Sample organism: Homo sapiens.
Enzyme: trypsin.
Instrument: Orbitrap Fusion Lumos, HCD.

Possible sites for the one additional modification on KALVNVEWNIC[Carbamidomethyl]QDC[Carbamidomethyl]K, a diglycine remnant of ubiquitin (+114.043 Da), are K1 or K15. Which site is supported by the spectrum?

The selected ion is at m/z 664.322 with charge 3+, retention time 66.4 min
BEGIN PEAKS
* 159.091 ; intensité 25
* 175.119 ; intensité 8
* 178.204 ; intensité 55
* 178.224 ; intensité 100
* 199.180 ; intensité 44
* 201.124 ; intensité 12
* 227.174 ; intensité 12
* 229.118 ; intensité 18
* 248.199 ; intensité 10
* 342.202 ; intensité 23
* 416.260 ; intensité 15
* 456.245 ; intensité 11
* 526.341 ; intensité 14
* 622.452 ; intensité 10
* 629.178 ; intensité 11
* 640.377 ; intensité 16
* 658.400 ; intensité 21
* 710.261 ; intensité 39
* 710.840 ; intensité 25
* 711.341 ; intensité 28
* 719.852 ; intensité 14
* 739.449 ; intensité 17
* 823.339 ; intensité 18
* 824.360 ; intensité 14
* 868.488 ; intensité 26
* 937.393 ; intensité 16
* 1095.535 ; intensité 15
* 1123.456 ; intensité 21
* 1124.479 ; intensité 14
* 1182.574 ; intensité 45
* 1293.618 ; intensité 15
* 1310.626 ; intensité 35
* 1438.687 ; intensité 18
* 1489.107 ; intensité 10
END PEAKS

The peptide is K[GG]ALVNVEWNIC[Carbamidomethyl]QDC[Carbamidomethyl]K, with the modification on K1. The observation of y5+ at 710.261, b7+ at 868.488 and y8+ at 1123.456 is consistent with K1 and inconsistent with K15.

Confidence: 0.99
Assigned peaks: 159.09 imm(W) | 526.34 b4+ | 640.38 b5+ | 710.26 y5+ | 739.45 b6+ | 823.34 y6+ | 868.49 b7+ | 937.39 y7+ | 1123.46 y8+